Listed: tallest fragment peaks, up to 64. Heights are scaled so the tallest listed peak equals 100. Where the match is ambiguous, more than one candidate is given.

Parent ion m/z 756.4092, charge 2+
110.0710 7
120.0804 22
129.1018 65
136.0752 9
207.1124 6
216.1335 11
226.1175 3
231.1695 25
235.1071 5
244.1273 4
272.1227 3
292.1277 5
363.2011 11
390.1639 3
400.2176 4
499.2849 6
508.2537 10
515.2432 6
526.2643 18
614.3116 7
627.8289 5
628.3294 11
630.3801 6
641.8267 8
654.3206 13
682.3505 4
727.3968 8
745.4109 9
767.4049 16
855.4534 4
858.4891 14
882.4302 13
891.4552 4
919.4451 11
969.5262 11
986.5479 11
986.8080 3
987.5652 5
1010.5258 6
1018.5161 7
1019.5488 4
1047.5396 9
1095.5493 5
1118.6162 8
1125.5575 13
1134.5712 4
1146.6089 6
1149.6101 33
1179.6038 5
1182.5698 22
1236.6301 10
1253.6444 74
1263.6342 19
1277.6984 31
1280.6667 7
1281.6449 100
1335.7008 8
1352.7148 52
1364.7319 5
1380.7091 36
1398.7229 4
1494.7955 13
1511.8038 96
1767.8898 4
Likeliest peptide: FSKYQLDKDGVVL
Chance of being right: 0.99
Elemental formula: C70H110N16O21
Mass error: +0.5 ppm
Matched intensity: 75%
Cleavages seen: 12 of 12
Protein match: Protein disulfide-isomerase (P4HB, P05307)
Location: 195-207
Taxon: Bos taurus
Residues the ladder does not order: none
Annotated peaks:
1281.6449,b11
1511.8038,p
1253.6444,a11
1352.7148,a12
1380.7091,b12
1149.6101,y10
1277.6984,y11
231.1695,y2
1182.5698,b10
120.0804,imm F
1263.6342,b11-H2O
526.2643,b4
767.4049,b6
858.4891,y8
882.4302,b7
1125.5575,b9
654.3206,b5
363.2011,b3
216.1335,int SK
969.5262,y9-NH3
986.5479,y9
508.2537,b4-H2O
745.4109,y7
136.0752,imm Y
727.3968,y7-H2O
630.3801,y6
207.1124,a2
1010.5258,b8
292.1277,int YQ
235.1071,b2
1364.7319,y12
400.2176,int KDGV
244.1273,int DK
682.3505,b12-NH3++
272.1227,int DGV

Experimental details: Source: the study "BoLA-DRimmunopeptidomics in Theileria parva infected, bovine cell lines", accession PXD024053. Taxon: Bos taurus. Immunopeptidomics of Theileria parva-infected bovine lymphocyte cell lines with defined BoLA genotypes, to identify parasite peptides presented by BoLA-I and BoLA-DR as candidate T-cell antigens. These runs hold BoLA-DR (ILA-21) eluted peptides from individual cell lines, split into pooled odd and even HPLC fractions. Cell lysis, BoLA-I depletion then BoLA-DR immunoaffinity capture (ILA-21), acid elution, RP-HPLC fractionation with odd/even pooling; nanoLC-MS/MS on PepMap C18, HCD top20 on Orbitrap Fusion Lumos or Q Exactive HF-X. Digestion enzyme: none used.